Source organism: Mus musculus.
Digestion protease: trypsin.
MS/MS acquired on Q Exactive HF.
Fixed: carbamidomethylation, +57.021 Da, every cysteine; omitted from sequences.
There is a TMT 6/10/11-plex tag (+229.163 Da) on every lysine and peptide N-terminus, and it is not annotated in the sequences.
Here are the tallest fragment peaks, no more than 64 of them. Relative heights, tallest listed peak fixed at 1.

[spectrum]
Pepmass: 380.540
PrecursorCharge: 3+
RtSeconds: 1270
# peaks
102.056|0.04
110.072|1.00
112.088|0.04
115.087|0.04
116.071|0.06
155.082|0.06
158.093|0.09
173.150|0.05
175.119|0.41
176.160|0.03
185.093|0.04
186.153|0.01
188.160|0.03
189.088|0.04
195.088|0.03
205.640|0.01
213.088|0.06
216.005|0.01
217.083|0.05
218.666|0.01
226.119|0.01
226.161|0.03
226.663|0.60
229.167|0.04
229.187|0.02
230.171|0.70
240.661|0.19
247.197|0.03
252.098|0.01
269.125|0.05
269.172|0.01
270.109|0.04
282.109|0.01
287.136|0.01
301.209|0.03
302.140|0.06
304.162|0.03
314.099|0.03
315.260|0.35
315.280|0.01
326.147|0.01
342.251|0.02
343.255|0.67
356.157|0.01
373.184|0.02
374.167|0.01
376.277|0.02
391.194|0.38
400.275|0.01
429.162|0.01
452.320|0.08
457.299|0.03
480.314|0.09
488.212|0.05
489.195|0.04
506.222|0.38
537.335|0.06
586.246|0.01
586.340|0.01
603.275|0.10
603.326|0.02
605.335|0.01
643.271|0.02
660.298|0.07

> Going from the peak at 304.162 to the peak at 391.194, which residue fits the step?
The gap is 87.032, which matches serine (S), residue mass 87.032.

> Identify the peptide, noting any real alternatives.
1. LHGPDSER 99%

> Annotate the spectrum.
102.056  Imm-E
110.072  Imm-H
112.088  Imm-R-NH3
155.082  internal GP
158.093  y1-NH3
175.119  y1
185.093  internal PD-CO
189.088  internal SE-CO
195.088  internal HG
213.088  internal PD
217.083  internal SE
230.171  whole tag
240.661  b2++
269.172  b3++
270.109  internal GPD
287.136  y2-NH3
302.140  y5++
304.162  y2
315.260  a1
343.255  b1
373.184  y3-H2O
374.167  y3-NH3
391.194  y3
429.162  internal PDSE
452.320  a2
480.314  b2
488.212  y4-H2O
489.195  y4-NH3
506.222  y4
537.335  b3
586.246  y5-NH3
603.275  y5
643.271  y6-NH3
660.298  y6

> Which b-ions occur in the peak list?
b1, b2 and b3.

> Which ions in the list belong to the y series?
y1, y2, y3, y4, y5 and y6.

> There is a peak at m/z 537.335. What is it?
The ion b3 accounts for m/z 537.335: the first 3 residues (LHG), charge 1+.

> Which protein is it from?
Protein kinase C and casein kinase II substrate protein 3 (Pacsin3, Q99JB8), residues 102 to 109.